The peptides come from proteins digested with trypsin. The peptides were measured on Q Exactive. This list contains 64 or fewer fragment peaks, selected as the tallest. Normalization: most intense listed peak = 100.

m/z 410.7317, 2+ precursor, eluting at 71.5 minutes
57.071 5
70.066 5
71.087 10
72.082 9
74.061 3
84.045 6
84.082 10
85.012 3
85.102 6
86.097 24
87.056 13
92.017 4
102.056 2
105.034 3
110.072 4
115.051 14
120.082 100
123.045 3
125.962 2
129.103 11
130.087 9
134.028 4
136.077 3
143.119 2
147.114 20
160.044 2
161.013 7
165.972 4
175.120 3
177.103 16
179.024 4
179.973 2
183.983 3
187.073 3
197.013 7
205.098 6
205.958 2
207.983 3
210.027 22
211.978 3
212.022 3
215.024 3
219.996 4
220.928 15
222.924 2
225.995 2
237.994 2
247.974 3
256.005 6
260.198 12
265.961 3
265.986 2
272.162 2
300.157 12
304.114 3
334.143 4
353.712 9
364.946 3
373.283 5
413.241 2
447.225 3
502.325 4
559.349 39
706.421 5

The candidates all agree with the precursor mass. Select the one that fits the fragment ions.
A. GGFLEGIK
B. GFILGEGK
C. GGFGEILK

Answer: C
Matched b and y fragment ions: 6 for A, 2 for B and 8 for C.

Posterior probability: 99%
Identified fragments: imm E-18 at 84.05 | imm K-17 at 84.08 | imm L/I at 86.10 | a2 at 87.06 | imm E at 102.06 | b2 at 115.05 | imm F at 120.08 | y1-18 at 129.10 | y1-17 at 130.09 | y1 at 147.11 | int. GF-28 at 177.10 | int. GE at 187.07 | int. GF at 205.10 | y2 at 260.20 | int. GEI at 300.16 | int. FGE at 334.14 | y6^2+ at 353.71 | y3 at 373.28 | int. GEIL at 413.24 | int. FGEI at 447.23 | y4 at 502.33 | y5 at 559.35 | y6 at 706.42